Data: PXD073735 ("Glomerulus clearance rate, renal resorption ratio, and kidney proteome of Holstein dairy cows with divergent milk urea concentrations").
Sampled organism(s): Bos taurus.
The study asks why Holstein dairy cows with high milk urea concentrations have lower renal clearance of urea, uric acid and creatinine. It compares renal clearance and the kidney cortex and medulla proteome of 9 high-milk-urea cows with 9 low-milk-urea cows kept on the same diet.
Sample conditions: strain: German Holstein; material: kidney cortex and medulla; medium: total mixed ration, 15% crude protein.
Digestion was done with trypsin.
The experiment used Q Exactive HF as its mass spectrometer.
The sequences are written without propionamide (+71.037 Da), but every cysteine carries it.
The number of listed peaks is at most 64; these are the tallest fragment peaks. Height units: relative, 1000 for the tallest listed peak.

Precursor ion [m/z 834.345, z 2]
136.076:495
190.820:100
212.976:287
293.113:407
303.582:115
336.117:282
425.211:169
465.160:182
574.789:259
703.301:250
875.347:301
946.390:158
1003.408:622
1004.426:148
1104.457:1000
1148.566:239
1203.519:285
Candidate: GDYEVTGAGDYDYSR
Chance of being right: 0.99
Not ruled out: none in contention
Mods: none
Protein: Angiotensin-converting enzyme 2 (ACE2, Q58DD0)
Position in protein: 204-218
Taxon: Bos taurus
Order not shown by the fragments: G1-Y3, G9-D10, Y11-D12, Y13-R15
Ion assignments: y(3) +YSR = 425.21 | y(5) +YD = 703.30 | y(7) +GD = 875.35 | y(8) +A = 946.39 | y(9) +G = 1003.41 | y(10) +T = 1104.46 | y(11) +V = 1203.52 | b(3) +GDY = 336.12 | b(4) +E = 465.16 | int. YE = 293.11 | Imm-Y = 136.08